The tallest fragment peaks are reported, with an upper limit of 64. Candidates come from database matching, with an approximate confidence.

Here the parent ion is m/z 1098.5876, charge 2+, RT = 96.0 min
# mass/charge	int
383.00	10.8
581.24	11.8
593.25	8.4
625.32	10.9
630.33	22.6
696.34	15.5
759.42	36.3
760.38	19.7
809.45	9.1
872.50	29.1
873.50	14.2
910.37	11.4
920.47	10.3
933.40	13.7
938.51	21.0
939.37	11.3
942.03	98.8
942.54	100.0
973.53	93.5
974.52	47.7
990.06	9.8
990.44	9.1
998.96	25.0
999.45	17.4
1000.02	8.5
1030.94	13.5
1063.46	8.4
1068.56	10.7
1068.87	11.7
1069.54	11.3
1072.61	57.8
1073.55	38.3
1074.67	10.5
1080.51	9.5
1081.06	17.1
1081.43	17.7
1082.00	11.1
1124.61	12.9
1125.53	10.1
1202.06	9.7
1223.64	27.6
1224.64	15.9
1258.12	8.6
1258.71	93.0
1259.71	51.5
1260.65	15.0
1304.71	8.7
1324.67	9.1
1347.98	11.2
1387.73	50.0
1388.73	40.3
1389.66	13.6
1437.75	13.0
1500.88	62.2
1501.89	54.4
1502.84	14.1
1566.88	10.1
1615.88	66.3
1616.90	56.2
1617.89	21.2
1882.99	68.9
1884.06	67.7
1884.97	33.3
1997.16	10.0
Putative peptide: AKNPGIDLEWVTLEENVLR (99%)
PTMs: none
Backbone bonds with an ion: 11 of 18
Neutral mass: 2195.161 Da
Order not fixed by the main ion series: A1-K2, P4-I6, E15-R19
Fragment annotation: 630.33 y5, 759.42 y6, 872.50 y7, 973.53 y8, 1072.61 y9, 1258.71 y10, 1387.73 y11, 1500.88 y12, 1615.88 y13, 1882.99 y16, 942.03 y16^2, 1997.16 y17, 998.96 y17^2, 581.24 b6, 696.34 b7, 809.45 b8, 938.51 b9, 1124.61 b10, 1223.64 b11, 1324.67 b12, 1437.75 b13, 1566.88 b14, 990.06 y17-H2O^2, 920.47 b9-H2O, 760.38 y6 iso1, 873.50 y7 iso1, 939.37 b9 iso1, 974.52 y8 iso1, 1073.55 y9 iso1, 1125.53 b10 iso1, 1224.64 b11 iso1, 1259.71 y10 iso1, 1388.73 y11 iso1, 1501.89 y12 iso1, 1616.90 y13 iso1, 1884.06 y16 iso1

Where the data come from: Sample from Rhizobium cf. leguminosarum. The study examines how Rhizobium leguminosarum metabolises sulfoquinovose by comparing whole-cell proteomes of cultures grown with and without sulfoquinovose. Five biological replicates per growth condition were analysed by label-free quantification. Whole-cell lysates in SDS buffer, acetone precipitation, urea/thiourea resuspension, TCEP reduction, chloroacetamide alkylation, overnight trypsin digestion, C18 StageTip cleanup; label-free DDA on LTQ Orbitrap Elite. Experimental condition: material: whole cell lysate; treatment: sulfoquinovose. The protease used was trypsin. Instrument: LTQ Orbitrap Elite, CID. Fragment tolerance: 0.5 m/z.